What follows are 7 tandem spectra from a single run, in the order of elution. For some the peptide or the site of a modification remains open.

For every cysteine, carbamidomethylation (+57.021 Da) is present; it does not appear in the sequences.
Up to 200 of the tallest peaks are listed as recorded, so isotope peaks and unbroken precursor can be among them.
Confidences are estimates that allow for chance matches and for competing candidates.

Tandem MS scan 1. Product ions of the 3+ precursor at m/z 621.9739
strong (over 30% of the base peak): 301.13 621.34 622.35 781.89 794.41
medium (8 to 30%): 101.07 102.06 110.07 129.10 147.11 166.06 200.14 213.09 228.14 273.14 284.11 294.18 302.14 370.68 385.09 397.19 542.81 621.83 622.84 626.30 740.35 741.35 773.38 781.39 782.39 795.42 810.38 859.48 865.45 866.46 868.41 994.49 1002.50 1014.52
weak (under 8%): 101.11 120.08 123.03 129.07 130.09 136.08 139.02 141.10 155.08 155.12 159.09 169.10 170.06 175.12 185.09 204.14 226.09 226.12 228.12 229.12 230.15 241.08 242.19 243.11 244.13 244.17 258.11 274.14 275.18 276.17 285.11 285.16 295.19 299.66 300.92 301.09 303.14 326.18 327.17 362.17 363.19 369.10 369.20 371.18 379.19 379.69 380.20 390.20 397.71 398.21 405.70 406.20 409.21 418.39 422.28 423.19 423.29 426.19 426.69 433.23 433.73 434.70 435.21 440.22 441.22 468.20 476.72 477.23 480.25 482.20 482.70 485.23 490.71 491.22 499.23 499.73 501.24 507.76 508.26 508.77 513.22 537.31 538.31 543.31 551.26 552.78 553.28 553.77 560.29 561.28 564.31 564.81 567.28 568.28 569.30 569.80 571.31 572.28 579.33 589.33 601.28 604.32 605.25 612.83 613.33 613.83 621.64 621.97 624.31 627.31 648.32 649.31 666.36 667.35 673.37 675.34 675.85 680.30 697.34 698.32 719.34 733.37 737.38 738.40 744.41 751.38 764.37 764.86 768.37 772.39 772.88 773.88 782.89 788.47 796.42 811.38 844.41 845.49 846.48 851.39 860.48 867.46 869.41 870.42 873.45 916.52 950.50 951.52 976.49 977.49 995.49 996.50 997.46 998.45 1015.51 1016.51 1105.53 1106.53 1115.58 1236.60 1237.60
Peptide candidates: {"YHPDINQEAGAEDKFK isolated at M+2": "high"}
Formula: C82H120N22O28
Share of listed intensity explained: 53%
Bond coverage: 13 of 15
Annotated peaks: {"101.07": "imm Q", "101.11": "imm K", "102.06": "imm E", "110.07": "imm H", "120.08": "imm F", "129.07": "internal-AG", "129.10": "y1-H2O", "130.09": "y1-NH3", "136.08": "imm Y", "147.11": "y1", "185.09": "internal-PD-CO", "200.14": "internal-IN-CO", "213.09": "internal-PD", "228.14": "internal-IN", "229.12": "internal-DI", "243.11": "internal-NQ", "244.13": "internal-DK", "258.11": "internal-QE", "273.14": "a2", "274.14": "a2 13C", "276.17": "y2-H2O", "294.18": "y2", "295.19": "y2 13C", "301.13": "b2", "302.14": "b2 13C", "303.14": "b2 13C2", "326.18": "internal-PDI", "362.17": "b6-NH3²⁺", "369.20": "y6²⁺", "370.68": "b6²⁺", "371.18": "b6²⁺ 13C", "397.71": "y7²⁺", "422.28": "y3", "423.29": "y3 13C", "426.19": "b7-NH3²⁺", "426.69": "b7-NH3²⁺ 13C", "433.23": "y8²⁺", "433.73": "y8²⁺ 13C", "434.70": "b7²⁺", "435.21": "b7²⁺ 13C", "440.22": "internal-PDIN", "490.71": "b8-NH3²⁺", "491.22": "b8-NH3²⁺ 13C", "499.23": "b8²⁺", "499.73": "b8²⁺ 13C", "513.22": "b4", "537.31": "y4", "538.31": "y4 13C", "552.78": "y10-H2O²⁺", "553.28": "y10-NH3²⁺", "568.28": "internal-PDINQ", "626.30": "b5", "627.31": "b5 13C", "666.36": "y5", "675.34": "y12²⁺", "675.85": "y12²⁺ 13C", "740.35": "b6", "741.35": "b6 13C", "772.39": "y14-H2O²⁺", "772.88": "y14-NH3²⁺", "773.38": "y14-NH3²⁺ 13C", "773.88": "y14-NH3²⁺ 13C2", "781.39": "y14²⁺", "781.89": "y14²⁺ 13C", "782.39": "y14²⁺ 13C2", "782.89": "y14²⁺ 13C3", "794.41": "y7", "795.42": "y7 13C", "796.42": "y7 13C2", "865.45": "y8", "866.46": "y8 13C", "867.46": "y8 13C2", "868.41": "b7", "869.41": "b7 13C", "976.49": "y9-H2O", "977.49": "y9-H2O 13C", "994.49": "y9", "995.49": "y9 13C", "996.50": "y9 13C2", "997.46": "b8", "1105.53": "y10-NH3", "1106.53": "y10-NH3 13C", "1236.60": "y11", "1237.60": "y11 13C"}

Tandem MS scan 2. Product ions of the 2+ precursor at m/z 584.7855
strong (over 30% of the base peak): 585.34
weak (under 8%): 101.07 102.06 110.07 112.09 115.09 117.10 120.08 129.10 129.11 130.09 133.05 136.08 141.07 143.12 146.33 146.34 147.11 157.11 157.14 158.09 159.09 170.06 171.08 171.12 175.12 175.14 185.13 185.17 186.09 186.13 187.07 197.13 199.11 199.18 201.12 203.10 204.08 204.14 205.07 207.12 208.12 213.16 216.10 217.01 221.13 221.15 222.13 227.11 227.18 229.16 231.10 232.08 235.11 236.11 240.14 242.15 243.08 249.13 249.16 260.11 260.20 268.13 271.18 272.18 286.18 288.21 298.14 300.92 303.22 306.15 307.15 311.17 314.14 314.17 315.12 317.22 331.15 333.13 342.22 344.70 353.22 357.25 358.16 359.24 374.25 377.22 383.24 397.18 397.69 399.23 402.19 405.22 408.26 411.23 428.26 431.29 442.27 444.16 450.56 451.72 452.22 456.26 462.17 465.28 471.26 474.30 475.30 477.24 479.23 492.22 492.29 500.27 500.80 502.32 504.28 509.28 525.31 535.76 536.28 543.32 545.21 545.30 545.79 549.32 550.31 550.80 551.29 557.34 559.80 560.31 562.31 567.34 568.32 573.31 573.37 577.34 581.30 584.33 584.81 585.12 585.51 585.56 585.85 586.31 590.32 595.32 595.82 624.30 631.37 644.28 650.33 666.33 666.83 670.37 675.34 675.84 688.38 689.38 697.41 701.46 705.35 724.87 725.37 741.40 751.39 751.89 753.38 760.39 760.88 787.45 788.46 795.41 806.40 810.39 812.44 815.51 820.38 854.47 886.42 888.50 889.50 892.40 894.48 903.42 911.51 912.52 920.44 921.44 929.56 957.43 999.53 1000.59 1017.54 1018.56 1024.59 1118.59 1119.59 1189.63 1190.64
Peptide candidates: {"TFNTDDTNLK": "medium"}
Annotated peaks: {"120.08": "imm F", "129.10": "y1-H2O", "130.09": "y1-NH3", "147.11": "y1", "221.13": "a2", "222.13": "a2 13C", "249.13": "b2", "260.20": "y2", "374.25": "y3", "451.72": "y8-H2O²⁺", "452.22": "y8-H2O²⁺ 13C", "475.30": "y4", "590.32": "y5", "705.35": "y6", "806.40": "y7", "903.42": "y8-NH3", "920.44": "y8", "921.44": "y8 13C"}

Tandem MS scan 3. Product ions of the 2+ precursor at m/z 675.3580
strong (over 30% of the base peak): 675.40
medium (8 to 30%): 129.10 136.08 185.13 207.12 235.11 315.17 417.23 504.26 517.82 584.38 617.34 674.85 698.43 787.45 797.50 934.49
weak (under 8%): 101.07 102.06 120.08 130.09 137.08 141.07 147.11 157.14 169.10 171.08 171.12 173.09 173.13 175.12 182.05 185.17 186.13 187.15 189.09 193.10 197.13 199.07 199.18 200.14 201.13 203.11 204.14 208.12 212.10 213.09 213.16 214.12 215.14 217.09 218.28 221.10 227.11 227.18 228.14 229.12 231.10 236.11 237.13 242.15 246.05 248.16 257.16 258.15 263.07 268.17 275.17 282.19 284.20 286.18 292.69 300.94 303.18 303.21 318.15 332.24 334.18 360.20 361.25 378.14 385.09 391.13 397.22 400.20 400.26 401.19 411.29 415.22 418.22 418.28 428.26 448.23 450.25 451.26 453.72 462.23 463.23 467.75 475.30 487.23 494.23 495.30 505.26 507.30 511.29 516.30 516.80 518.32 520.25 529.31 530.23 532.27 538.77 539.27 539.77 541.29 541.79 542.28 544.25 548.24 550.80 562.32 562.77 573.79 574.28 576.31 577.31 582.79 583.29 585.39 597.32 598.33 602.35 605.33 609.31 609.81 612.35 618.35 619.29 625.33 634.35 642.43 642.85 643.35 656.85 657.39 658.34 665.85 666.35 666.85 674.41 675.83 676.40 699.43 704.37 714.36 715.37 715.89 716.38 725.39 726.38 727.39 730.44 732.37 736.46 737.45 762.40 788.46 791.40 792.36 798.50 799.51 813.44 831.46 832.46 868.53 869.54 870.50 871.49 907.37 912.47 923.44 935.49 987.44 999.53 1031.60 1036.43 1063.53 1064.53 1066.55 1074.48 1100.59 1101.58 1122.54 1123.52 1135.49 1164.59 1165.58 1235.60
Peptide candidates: {"LATEM(ox)GLLSGGQR isolated at M+1": "high"}
Formula: C55H97N17O20S
Share of listed intensity explained: 30%
Bond coverage: 11 of 12
Annotated peaks: {"101.07": "imm Q", "102.06": "imm E", "157.14": "a2", "175.12": "y1", "185.13": "b2", "258.15": "internal-LSG", "268.17": "b3-H2O", "284.20": "internal-GLL", "286.18": "b3", "303.18": "y2", "315.17": "internal-LSGG", "318.15": "internal-M(ox)GL", "360.20": "y3", "378.14": "internal-TEM(ox)", "397.22": "b4-H2O", "400.20": "y4-NH3", "415.22": "b4", "417.23": "y4", "467.75": "y9²⁺", "487.23": "y5-NH3", "504.26": "y5", "505.26": "y5 13C", "532.27": "y10²⁺", "544.25": "b5-H2O", "550.80": "y11-CH4SO²⁺", "573.79": "y11-H2O²⁺", "574.28": "y11-NH3²⁺", "582.79": "y11²⁺", "583.29": "y11²⁺ 13C", "609.31": "y12-H2O²⁺", "609.81": "y12-H2O²⁺ 13C", "617.34": "y6", "618.35": "y6 13C", "642.85": "precursor-CH4SO²⁺", "665.85": "precursor-H2O²⁺", "666.35": "precursor-H2O²⁺ 13C", "666.85": "precursor-H2O²⁺ 13C2", "704.37": "a7", "714.36": "b7-H2O", "730.44": "y7", "732.37": "b7", "787.45": "y8", "788.46": "y8 13C", "870.50": "y9-CH4SO", "934.49": "y9", "935.49": "y9 13C", "1063.53": "y10", "1064.53": "y10 13C", "1100.59": "y11-CH4SO", "1101.58": "y11-CH4SO 13C", "1164.59": "y11"}

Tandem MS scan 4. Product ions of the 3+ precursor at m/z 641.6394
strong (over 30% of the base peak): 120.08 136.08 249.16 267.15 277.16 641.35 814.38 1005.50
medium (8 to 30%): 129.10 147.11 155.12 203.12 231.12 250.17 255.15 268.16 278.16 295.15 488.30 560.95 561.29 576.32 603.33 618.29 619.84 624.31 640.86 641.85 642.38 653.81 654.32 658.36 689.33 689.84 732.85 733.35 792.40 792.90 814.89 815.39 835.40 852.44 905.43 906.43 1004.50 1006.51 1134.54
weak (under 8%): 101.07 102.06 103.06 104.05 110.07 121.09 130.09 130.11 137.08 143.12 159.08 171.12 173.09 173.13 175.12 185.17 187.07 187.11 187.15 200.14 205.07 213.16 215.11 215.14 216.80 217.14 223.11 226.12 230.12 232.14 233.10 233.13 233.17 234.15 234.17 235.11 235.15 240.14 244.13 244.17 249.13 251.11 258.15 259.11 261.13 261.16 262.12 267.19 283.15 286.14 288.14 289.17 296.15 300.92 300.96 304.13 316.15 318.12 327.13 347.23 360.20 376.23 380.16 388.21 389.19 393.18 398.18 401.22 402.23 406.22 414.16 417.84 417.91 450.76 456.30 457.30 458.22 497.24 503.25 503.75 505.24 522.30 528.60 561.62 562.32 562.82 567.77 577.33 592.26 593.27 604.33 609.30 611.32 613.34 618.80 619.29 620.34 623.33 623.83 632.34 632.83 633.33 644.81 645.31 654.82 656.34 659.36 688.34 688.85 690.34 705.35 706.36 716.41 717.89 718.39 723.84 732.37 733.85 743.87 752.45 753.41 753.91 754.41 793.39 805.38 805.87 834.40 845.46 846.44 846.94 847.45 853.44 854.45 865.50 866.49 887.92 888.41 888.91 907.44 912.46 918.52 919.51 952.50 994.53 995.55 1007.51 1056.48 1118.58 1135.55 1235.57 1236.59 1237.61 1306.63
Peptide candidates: {"FFYSAATECELDKQGR isolated at M+1": "high"}
Formula: C84H124N22O28S
Share of listed intensity explained: 44%
Bond coverage: 15 of 15
Annotated peaks: {"101.07": "imm Q", "102.06": "imm E", "120.08": "imm F", "121.09": "imm F 13C", "136.08": "imm Y", "137.08": "imm Y 13C", "159.08": "internal-SA", "173.09": "internal-AT", "175.12": "y1", "223.11": "internal-YS-CO", "230.12": "internal-SAA", "232.14": "y2", "233.10": "internal-YS-H2O", "244.13": "internal-DK", "251.11": "internal-YS", "267.15": "a2", "268.16": "a2 13C", "295.15": "b2", "296.15": "b2 13C", "360.20": "y3", "380.16": "internal-FYS-H2O", "393.18": "internal-YSAA", "398.18": "internal-FYS", "458.22": "b3", "488.30": "y4", "503.25": "y8²⁺", "503.75": "y8²⁺ 13C", "567.77": "y9²⁺", "603.33": "y5", "604.33": "y5 13C", "609.30": "y10-H2O²⁺", "618.29": "y10²⁺", "618.80": "y10²⁺ 13C", "644.81": "y11-H2O²⁺", "653.81": "y11²⁺", "654.32": "y11²⁺ 13C", "654.82": "y11²⁺ 13C2", "689.33": "y12²⁺", "689.84": "y12²⁺ 13C", "690.34": "y12²⁺ 13C2", "716.41": "y6", "723.84": "y13-H2O²⁺", "732.85": "y13²⁺", "733.35": "y13²⁺ 13C", "733.85": "y13²⁺ 13C2", "805.38": "y14-H2O²⁺", "805.87": "y14-NH3²⁺", "814.38": "y14²⁺", "814.89": "y14²⁺ 13C", "815.39": "y14²⁺ 13C2", "845.46": "y7", "887.92": "y15²⁺", "888.41": "y15²⁺ 13C", "888.91": "y15²⁺ 13C2", "1005.50": "y8", "1006.51": "y8 13C", "1007.51": "y8 13C2", "1134.54": "y9", "1135.55": "y9 13C", "1235.57": "y10", "1306.63": "y11"}

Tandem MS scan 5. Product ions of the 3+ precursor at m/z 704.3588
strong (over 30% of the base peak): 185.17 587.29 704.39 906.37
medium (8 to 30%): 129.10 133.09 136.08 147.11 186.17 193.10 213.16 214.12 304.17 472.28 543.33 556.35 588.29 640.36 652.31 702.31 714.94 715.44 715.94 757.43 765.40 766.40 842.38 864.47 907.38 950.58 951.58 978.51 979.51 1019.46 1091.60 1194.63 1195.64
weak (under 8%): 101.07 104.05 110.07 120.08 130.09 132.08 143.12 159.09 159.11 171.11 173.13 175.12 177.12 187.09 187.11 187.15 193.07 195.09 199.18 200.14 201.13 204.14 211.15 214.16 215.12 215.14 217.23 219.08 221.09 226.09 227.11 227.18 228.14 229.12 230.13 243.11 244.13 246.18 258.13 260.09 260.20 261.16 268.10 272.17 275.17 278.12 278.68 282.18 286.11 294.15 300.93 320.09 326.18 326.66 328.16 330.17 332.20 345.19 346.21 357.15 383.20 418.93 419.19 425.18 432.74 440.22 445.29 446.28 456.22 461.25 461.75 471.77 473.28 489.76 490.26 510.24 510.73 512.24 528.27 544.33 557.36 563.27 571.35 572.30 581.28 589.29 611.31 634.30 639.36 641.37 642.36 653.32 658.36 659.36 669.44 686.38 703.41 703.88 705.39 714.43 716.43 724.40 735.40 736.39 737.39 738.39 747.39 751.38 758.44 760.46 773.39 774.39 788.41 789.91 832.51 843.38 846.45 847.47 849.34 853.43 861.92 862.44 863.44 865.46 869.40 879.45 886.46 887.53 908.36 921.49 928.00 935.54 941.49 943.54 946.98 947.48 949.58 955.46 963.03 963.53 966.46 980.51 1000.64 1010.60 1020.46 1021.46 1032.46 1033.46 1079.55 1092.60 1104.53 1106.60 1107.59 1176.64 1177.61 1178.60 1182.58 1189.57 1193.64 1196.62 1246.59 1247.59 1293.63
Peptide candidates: {"GHGTDIALVGGLLGM(ox)DPADER isolated at M+1": "high"}
Formula: C88H144N26O32S
Share of listed intensity explained: 32%
Bond coverage: 16 of 20
Annotated peaks: {"104.05": "imm M", "110.07": "imm H", "175.12": "y1", "195.09": "b2", "214.12": "internal-VGG", "215.12": "internal-VGG 13C", "228.14": "internal-GGL", "294.15": "y5²⁺", "304.17": "y2", "320.09": "internal-GM(ox)D", "326.66": "b7²⁺", "330.17": "internal-TDI", "383.20": "b8²⁺", "419.19": "y3", "425.18": "y7²⁺", "432.74": "b9²⁺", "461.25": "b10²⁺", "461.75": "b10²⁺ 13C", "489.76": "b11²⁺", "490.26": "b11²⁺ 13C", "510.24": "y9²⁺", "563.27": "b6-H2O", "581.28": "b6", "587.29": "y5", "588.29": "y5 13C", "589.29": "y5 13C2", "634.30": "b7-H2O", "652.31": "b7", "653.32": "b7 13C", "702.31": "y6", "747.39": "b8-H2O", "765.40": "b8", "766.40": "b8 13C", "842.38": "y8-CH4SO", "843.38": "y8-CH4SO 13C", "846.45": "b9-H2O", "864.47": "b9", "879.45": "y17²⁺", "906.37": "y8", "907.38": "y8 13C", "921.49": "b10", "955.46": "y9-CH4SO", "978.51": "b11", "979.51": "b11 13C", "980.51": "b11 13C2", "1019.46": "y9", "1020.46": "y9 13C", "1021.46": "y9 13C2", "1091.60": "b12", "1092.60": "b12 13C", "1182.58": "y12-CH4SO", "1189.57": "y11", "1246.59": "y12"}

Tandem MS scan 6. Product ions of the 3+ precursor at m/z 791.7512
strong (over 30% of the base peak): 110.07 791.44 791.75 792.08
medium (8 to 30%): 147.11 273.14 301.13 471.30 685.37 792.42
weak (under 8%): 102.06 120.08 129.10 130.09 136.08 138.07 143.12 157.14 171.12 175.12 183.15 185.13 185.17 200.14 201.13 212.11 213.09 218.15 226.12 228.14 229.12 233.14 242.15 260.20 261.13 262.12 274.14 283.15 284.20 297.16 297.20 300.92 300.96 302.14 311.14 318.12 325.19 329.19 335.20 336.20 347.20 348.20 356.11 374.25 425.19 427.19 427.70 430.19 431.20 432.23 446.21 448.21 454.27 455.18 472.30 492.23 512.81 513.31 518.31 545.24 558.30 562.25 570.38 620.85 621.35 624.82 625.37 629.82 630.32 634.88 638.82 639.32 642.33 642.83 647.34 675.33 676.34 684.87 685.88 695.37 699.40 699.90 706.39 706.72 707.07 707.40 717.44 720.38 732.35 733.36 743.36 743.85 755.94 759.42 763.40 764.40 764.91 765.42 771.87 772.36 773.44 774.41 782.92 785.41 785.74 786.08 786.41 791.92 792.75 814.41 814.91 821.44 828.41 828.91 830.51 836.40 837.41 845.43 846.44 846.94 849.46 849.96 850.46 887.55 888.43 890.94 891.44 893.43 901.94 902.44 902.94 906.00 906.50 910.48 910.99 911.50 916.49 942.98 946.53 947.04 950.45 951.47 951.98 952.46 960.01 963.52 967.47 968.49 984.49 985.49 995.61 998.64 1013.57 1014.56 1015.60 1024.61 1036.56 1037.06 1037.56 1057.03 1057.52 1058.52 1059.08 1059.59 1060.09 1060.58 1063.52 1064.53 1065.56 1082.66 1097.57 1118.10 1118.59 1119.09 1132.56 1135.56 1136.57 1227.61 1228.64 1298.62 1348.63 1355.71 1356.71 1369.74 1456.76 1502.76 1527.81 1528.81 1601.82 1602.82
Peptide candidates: {"HYFNIGIATDTDHGLFVPNIK isolated at M+1": "high"}
Formula: C110H162N28O31
Share of listed intensity explained: 45%
Bond coverage: 19 of 20
Annotated peaks: {"110.07": "imm H", "120.08": "imm F", "129.10": "y1-H2O", "130.09": "y1-NH3", "136.08": "imm Y", "143.12": "internal-IG-CO", "147.11": "y1", "157.14": "internal-IA-CO", "171.12": "internal-IG", "185.13": "internal-IA", "200.14": "internal-NI-CO", "212.11": "internal-PN", "228.14": "internal-NI", "242.15": "internal-GIA", "260.20": "y2", "262.12": "internal-FN", "273.14": "a2", "274.14": "a2 13C", "283.15": "internal-YF-CO", "284.20": "internal-IGI", "301.13": "b2", "302.14": "b2 13C", "311.14": "internal-YF", "325.19": "internal-PNI", "374.25": "y3", "425.19": "internal-YFN", "430.19": "b3-H2O", "431.20": "b3-H2O 13C", "432.23": "internal-FNIG", "448.21": "b3", "454.27": "y4-NH3", "471.30": "y4", "472.30": "y4 13C", "512.81": "y9²⁺", "513.31": "y9²⁺ 13C", "562.25": "b4", "647.34": "a5", "675.33": "b5", "676.34": "b5 13C", "717.44": "y6", "720.38": "y13-NH3²⁺", "732.35": "b6", "743.36": "b13²⁺", "743.85": "b13²⁺ 13C", "764.40": "y14²⁺", "764.91": "y14²⁺ 13C", "771.87": "b14²⁺", "772.36": "b14²⁺ 13C", "785.41": "precursor-H2O³⁺", "828.41": "b15²⁺", "828.91": "b15²⁺ 13C", "845.43": "b7", "846.44": "b7 13C", "849.46": "y16²⁺", "849.96": "y16²⁺ 13C", "850.46": "y16²⁺ 13C2", "887.55": "y8", "893.43": "b16-NH3²⁺", "901.94": "b16²⁺", "902.44": "b16²⁺ 13C", "902.94": "b16²⁺ 13C2", "906.00": "y17²⁺", "906.50": "y17²⁺ 13C", "916.49": "b8", "951.47": "b17²⁺", "951.98": "b17²⁺ 13C", "1024.61": "y9", "1036.56": "y19²⁺", "1037.06": "y19²⁺ 13C", "1037.56": "y19²⁺ 13C2", "1057.03": "b19²⁺", "1057.52": "b19²⁺ 13C", "1118.10": "y20²⁺", "1118.59": "y20²⁺ 13C", "1119.09": "y20²⁺ 13C2", "1132.56": "b10", "1348.63": "b12", "1355.71": "y12", "1356.71": "y12 13C", "1456.76": "y13", "1527.81": "y14", "1528.81": "y14 13C"}

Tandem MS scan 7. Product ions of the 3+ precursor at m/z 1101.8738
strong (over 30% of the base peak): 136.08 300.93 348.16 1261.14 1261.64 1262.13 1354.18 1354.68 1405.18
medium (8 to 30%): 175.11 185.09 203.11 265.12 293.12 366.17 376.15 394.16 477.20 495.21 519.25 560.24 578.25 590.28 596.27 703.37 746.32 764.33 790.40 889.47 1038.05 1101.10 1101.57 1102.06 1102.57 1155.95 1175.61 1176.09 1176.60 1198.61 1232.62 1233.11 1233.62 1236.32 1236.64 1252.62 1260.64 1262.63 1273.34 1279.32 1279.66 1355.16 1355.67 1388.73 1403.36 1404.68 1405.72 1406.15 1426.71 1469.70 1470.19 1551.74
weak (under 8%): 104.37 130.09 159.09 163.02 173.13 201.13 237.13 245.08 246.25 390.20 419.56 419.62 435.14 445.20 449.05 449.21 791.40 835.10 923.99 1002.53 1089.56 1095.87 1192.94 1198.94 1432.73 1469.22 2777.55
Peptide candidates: {"TTYETWGNFEDLETNLKEELVSLAENEK isolated at M+1": "high"}
Formula: C145H220N34O54
Share of listed intensity explained: 61%
Bond coverage: 16 of 27
Annotated peaks: {"130.09": "y1-NH3", "136.08": "imm Y", "159.09": "imm W", "173.13": "internal-SL-CO", "175.11": "a2", "185.09": "b2-H2O", "201.13": "internal-SL", "203.11": "b2", "237.13": "internal-TY-CO", "245.08": "internal-ED", "265.12": "internal-TY", "293.12": "internal-YE", "348.16": "b3-H2O", "366.17": "b3", "376.15": "internal-TYE-H2O", "390.20": "y3", "394.16": "internal-TYE", "477.20": "b4-H2O", "495.21": "b4", "519.25": "y4", "578.25": "b5-H2O", "590.28": "y5", "596.27": "b5", "703.37": "y6", "764.33": "b6-H2O", "790.40": "y7", "791.40": "y7 13C", "889.47": "y8", "1002.53": "y9", "1095.87": "precursor-NH3³⁺", "1175.61": "y20²⁺", "1232.62": "y21²⁺", "1252.62": "y22-NH3²⁺", "1260.64": "y11", "1261.14": "y22²⁺", "1261.64": "y22²⁺ 13C", "1262.13": "y22²⁺ 13C2", "1262.63": "y22²⁺ 13C3", "1354.18": "y23²⁺", "1354.68": "y23²⁺ 13C", "1388.73": "y12", "1404.68": "y24²⁺", "1405.18": "y24²⁺ 13C", "1469.22": "y25²⁺"}

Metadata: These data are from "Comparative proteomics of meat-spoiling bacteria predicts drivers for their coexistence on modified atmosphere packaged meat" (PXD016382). Sample conditions: material: bacterial cells; medium: meat simulation medium; time: exponential growth phase. The protease here was trypsin. These are HCD spectra acquired on Q Exactive HF-X.